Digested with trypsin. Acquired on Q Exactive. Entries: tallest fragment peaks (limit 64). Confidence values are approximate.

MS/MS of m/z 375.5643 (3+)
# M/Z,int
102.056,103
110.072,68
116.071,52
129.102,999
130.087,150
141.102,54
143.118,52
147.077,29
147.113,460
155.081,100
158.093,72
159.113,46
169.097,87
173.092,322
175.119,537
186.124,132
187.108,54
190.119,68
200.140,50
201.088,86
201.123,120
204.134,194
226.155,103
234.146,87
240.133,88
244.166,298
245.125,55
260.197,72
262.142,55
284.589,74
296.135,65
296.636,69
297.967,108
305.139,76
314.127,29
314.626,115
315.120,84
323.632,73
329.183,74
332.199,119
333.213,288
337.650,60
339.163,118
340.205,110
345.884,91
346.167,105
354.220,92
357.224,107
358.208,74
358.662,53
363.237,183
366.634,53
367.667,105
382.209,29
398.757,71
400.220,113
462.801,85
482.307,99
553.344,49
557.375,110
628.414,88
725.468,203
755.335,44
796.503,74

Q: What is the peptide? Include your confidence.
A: AEKAPAGKKPK
Est. probability: 99%

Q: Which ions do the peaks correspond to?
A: 129.102 y1-H2O, 147.113 y1, 173.092 a2, 244.166 y2, 725.468 y7, 363.237 y7²⁺, 130.087 y1-NH3, 400.220 b4, 557.375 y5, 102.056 imm. E, 226.155 y2-H2O, 482.307 internal-PAGKK, 240.133 b5-H2O²⁺, 628.414 y6, 201.088 b2, 462.801 y9²⁺, 329.183 b3, 796.503 y8, 398.757 y8²⁺, 382.209 b4-H2O

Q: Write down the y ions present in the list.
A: y1, y2, y5, y6, y7, y8 and y9.

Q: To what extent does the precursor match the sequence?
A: By calculation the m/z is 375.5644, which means an error of -0.2 ppm.

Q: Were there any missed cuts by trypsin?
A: After K3 and K8; 2 in total.